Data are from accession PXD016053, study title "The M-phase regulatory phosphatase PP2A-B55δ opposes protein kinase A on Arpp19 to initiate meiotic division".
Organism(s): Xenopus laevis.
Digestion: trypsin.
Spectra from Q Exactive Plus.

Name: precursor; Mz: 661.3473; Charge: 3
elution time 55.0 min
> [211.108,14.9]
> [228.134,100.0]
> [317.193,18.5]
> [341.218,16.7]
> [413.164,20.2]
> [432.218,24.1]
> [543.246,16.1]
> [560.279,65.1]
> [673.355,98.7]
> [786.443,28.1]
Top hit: VQLPADEVDTQLLQDAAR
ID confidence: 0.90
Modified residues: none | Precursor error: +4.3 ppm | Cleavages seen: 7 of 17 | Source protein: U6 snRNA-associated Sm-like protein LSm2 (lsm2.L, Q52KE0) | Species: Xenopus laevis | Observed mass: 1981.020 Da | Peptide ends: one end was not made by the enzyme | Order not shown by the fragments: V1-Q2, P4-Q11, A16-R18
Explained peaks: [(211.108, "b2-17"), (228.134, "b2"), (317.193, "y3"), (341.218, "b3"), (413.164, "int(PADE)"), (432.218, "y4"), (543.246, "y5-17"), (560.279, "y5"), (673.355, "y6"), (786.443, "y7")]